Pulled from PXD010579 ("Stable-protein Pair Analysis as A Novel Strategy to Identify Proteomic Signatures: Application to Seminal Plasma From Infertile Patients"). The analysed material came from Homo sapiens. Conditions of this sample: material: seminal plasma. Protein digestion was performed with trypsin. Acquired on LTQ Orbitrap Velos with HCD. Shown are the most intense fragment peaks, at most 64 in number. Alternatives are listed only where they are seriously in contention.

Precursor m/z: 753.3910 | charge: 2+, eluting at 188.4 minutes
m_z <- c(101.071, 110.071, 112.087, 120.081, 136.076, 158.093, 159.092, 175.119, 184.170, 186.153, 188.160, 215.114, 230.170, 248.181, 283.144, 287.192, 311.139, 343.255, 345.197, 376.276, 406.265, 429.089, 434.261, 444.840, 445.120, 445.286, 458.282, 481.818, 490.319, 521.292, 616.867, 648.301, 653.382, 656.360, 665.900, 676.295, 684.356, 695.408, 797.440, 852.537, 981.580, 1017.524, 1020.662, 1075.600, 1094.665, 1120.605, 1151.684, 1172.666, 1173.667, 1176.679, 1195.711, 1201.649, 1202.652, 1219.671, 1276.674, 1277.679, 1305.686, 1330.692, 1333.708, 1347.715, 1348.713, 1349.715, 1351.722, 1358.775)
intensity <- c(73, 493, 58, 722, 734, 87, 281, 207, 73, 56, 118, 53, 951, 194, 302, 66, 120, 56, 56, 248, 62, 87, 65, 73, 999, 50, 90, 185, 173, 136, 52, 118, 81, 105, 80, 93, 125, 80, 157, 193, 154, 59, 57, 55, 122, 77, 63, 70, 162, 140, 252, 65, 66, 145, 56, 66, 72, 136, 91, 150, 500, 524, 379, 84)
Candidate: (tmt)-GFSYLYGAWGR
Match probability: 0.99
Molecular formula: C70[13C]4H101N16[15N]O17; Calculated monoisotopic mass: 1504.7666 Da; Mass error: +0.6 ppm; Intensity explained: 34%; Bond coverage: 7 of 10; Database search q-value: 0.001; Protein's organism: Homo sapiens; Observed mass: 1504.767 Da; Order taken from the database: Y6-G7, A8-G10
Peak labels:
175.119 y1
287.192 b1
434.261 b2
521.292 b3
684.356 b4
797.440 b5
1017.524 b7
158.093 y1-NH3
215.114 y2-NH3
406.265 a2
656.360 a4
112.087 imm(R-NH3)
120.081 imm(F)
136.076 imm(Y)
159.092 imm(W)
230.170 whole tag